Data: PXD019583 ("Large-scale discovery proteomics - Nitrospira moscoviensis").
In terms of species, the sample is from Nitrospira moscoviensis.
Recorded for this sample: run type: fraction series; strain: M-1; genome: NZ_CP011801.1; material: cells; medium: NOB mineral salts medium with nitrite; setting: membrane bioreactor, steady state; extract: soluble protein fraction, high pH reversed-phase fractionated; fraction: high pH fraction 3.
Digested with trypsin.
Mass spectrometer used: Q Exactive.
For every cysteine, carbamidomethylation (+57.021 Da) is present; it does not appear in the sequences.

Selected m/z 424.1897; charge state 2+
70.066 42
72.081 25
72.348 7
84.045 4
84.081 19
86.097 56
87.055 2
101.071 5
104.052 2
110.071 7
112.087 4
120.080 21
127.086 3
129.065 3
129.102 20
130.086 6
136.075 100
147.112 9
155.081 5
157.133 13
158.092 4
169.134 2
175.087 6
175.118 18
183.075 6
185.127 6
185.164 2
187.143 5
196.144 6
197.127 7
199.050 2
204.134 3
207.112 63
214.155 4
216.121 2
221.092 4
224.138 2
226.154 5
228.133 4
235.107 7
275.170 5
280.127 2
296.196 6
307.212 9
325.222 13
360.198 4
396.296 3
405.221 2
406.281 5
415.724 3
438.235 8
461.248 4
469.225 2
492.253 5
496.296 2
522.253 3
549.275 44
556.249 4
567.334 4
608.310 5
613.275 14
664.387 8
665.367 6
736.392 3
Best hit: AYGSFM[Oxidation]R
Assignment confidence: firm, 98%
Modifications: oxidation on M6
Molecular formula: C37H54N10O11S
Error: -5.4 ppm
Intensity explained: 43%
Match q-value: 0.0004
Source protein: Heat shock protein, Hsp20 family (NITMOv2_3932, A0A0K2GI74)
Protein positions: 109-115
Organism: Nitrospira moscoviensis
Measured neutral mass: 846.365 Da
Order taken from the database: A1-Y2, F5-M6
Labelled peaks: 104.052 (imm M) | 112.087 (imm R-NH3) | 120.080 (imm F) | 136.075 (imm Y) | 158.092 (y1-NH3) | 175.118 (y1) | 207.112 (a2) | 235.107 (b2) | 405.221 (y3-CH4SO) | 469.225 (y3) | 492.253 (y4-CH4SO) | 549.275 (y5-CH4SO) | 556.249 (y4) | 613.275 (y5)